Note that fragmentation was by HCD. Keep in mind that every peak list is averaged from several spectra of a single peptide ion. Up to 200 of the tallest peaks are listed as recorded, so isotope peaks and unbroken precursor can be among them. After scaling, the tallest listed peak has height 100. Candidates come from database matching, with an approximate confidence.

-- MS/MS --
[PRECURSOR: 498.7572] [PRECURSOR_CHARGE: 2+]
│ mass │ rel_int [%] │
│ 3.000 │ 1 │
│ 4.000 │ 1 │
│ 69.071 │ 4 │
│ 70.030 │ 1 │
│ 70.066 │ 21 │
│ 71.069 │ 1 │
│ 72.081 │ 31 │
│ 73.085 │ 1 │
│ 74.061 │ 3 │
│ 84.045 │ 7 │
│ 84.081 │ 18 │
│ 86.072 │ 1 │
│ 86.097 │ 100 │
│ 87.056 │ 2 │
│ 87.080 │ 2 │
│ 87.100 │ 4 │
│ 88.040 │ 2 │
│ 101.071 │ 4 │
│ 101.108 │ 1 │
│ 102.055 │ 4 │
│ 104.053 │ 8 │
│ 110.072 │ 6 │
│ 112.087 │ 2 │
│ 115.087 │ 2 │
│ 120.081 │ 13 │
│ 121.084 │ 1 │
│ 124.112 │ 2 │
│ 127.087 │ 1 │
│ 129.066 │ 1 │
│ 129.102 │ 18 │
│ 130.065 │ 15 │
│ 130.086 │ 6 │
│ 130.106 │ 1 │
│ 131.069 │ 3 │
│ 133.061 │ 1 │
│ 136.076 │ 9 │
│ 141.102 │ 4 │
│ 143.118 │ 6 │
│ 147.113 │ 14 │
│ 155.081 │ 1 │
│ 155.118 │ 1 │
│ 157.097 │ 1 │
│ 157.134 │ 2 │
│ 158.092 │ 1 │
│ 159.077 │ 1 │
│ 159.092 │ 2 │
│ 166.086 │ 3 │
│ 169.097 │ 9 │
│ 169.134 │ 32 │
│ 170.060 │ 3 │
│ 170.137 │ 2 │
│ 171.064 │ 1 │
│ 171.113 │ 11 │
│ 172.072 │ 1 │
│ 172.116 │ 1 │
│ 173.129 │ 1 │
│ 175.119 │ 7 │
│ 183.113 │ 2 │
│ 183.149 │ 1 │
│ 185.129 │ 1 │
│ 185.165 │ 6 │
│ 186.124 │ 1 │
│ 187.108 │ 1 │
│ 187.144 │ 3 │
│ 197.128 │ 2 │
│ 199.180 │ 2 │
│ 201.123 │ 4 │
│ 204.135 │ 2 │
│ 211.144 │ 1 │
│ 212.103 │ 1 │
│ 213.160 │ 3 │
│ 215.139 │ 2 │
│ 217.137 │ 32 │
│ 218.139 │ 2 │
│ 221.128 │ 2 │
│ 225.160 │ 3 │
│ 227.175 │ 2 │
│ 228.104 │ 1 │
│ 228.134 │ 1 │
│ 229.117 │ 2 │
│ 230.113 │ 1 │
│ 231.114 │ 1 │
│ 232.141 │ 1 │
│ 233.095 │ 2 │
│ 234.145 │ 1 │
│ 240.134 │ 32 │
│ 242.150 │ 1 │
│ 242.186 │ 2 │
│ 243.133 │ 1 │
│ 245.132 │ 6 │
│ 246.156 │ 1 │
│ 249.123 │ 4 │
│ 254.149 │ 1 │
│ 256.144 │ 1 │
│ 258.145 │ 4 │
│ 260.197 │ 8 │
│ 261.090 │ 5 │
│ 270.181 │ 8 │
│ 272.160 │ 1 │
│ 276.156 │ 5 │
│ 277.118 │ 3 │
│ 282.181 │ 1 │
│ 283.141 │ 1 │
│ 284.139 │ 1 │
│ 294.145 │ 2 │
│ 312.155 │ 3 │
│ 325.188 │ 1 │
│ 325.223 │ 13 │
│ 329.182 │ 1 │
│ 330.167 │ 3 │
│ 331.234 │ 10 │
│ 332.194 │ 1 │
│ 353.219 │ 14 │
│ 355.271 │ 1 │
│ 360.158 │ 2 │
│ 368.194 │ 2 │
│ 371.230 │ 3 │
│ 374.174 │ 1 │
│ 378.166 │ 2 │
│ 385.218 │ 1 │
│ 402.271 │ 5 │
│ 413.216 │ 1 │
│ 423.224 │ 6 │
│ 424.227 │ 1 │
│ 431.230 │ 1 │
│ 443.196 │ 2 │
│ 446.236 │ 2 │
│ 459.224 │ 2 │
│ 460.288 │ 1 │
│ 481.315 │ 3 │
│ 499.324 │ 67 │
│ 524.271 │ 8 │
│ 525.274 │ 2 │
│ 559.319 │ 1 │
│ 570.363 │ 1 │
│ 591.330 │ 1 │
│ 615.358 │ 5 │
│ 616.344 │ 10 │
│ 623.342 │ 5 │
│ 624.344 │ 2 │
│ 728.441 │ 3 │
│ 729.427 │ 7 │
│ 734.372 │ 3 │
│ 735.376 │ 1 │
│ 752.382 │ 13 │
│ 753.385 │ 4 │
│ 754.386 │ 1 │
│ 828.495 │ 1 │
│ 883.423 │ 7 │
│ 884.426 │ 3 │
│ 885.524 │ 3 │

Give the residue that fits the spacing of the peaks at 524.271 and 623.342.
The peaks are 99.071 apart, matching valine (V) with residue mass 99.068.

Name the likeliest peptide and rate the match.
IMEVTFEK
Est. probability: 0.99

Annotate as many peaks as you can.
Imm-V (72.081); Imm-V+i (73.085); Imm-T (74.061); Imm-E-18 (84.045); Imm-K-17 (84.081); Imm-L/I (86.097); Imm-L/I+i (87.100); Imm-K (101.108); Imm-E (102.055); Imm-M (104.053); Imm-F (120.081); Imm-F+i (121.084); y1-18 (129.102); y1-17 (130.086); y1-18+i (130.106); y1 (147.113); a2 (217.137); a2+i (218.139); b2 (245.132); y2-18 (258.145); y2 (276.156); internal EVT-18 (312.155); internal EVT (330.167); internal MEV (360.158); b3 (374.174); internal TFE (378.166); y3 (423.224); y3+i (424.227); y4 (524.271); y4+i (525.274); y5 (623.342); y5+i (624.344); y6-18 (734.372); y6-18+i (735.376); y6 (752.382); y6+i (753.385); y6+2i (754.386); y7 (883.423); y7+i (884.426)

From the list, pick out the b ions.
b2 and b3.